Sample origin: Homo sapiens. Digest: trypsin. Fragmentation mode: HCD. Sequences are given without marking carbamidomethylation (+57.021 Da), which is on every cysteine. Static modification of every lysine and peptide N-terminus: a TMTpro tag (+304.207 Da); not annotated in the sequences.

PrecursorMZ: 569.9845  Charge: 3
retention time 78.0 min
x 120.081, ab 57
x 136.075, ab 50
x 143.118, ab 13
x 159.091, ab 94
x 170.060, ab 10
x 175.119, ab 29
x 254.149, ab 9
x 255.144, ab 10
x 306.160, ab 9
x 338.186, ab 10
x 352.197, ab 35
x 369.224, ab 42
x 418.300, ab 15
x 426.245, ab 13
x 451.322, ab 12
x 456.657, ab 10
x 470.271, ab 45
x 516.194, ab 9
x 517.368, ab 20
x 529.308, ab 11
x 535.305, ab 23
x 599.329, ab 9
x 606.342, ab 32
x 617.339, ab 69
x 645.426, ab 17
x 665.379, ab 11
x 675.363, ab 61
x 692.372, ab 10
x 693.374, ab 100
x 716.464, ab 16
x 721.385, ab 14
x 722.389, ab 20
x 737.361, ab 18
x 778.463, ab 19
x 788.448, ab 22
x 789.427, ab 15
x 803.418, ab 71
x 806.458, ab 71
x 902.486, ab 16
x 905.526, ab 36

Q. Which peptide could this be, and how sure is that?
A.
* TEASLVWFTPPR | near certain, 99%

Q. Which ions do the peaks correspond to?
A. 120.081 is immonium F, 159.091 is immonium W, 175.119 is y1+, 255.144 is y2-NH3+, 352.197 is y3-NH3+, 369.224 is y3+, 470.271 is y4+, 535.305 is b2+, 599.329 is y5-H2O+, 606.342 is b3+, 617.339 is y5+, 665.379 is a4+, 675.363 is b4-H2O+, 693.374 is b4+, 778.463 is a5+, 788.448 is b5-H2O+, 803.418 is y6+, 806.458 is b5+, 902.486 is y7+, 905.526 is b6+

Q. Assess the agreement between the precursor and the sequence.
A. The expected m/z is 569.9845, making the error 0.0 ppm.

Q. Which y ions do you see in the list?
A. y1, y3, y4, y5, y6 and y7.

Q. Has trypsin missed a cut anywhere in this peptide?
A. The peptide contains none.